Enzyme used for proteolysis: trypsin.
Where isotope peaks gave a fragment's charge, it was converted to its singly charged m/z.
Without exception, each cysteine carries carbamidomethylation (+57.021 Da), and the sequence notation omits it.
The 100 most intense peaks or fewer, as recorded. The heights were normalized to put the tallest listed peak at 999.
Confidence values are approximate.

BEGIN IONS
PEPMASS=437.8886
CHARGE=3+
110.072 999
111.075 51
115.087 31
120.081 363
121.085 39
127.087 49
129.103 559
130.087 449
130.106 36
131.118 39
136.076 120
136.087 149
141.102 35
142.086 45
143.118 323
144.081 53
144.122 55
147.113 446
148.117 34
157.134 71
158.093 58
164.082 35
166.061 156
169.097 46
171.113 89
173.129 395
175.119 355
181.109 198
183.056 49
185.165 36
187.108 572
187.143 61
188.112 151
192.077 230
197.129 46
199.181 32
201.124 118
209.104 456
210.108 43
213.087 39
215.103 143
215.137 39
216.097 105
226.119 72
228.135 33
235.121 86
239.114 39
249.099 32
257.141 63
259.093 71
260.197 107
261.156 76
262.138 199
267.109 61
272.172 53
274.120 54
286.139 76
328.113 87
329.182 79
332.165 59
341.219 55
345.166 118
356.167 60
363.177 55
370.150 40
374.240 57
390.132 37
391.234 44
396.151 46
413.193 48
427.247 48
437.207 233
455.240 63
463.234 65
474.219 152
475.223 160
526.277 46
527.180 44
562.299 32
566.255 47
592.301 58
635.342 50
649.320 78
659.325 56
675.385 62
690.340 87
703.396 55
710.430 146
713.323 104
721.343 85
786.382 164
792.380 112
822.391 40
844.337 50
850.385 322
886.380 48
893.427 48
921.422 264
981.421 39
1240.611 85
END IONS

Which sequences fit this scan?
AHFGIHEEMLK [confident]

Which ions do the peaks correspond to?
147.113 y1
260.197 y2
391.234 y3
649.320 y5
786.382 y6
1240.611 y10
209.104 b2
356.167 b3
413.193 b4
526.277 b5
332.165 b6²⁺
792.380 b7
921.422 b8
129.103 y1-H2O
130.087 y1-NH3
181.109 a2
893.427 a8
390.132 EEM internal
396.151 HEE internal
455.240 HFGI internal
110.072 Imm-H
120.081 Imm-F
111.075 Imm-H isotope
121.085 Imm-F isotope
130.106 y1-H2O isotope
148.117 y1 isotope
210.108 b2 isotope

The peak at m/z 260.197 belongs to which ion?
At m/z 260.197: y2, corresponding to the last 2 residues (LK), charge 1+.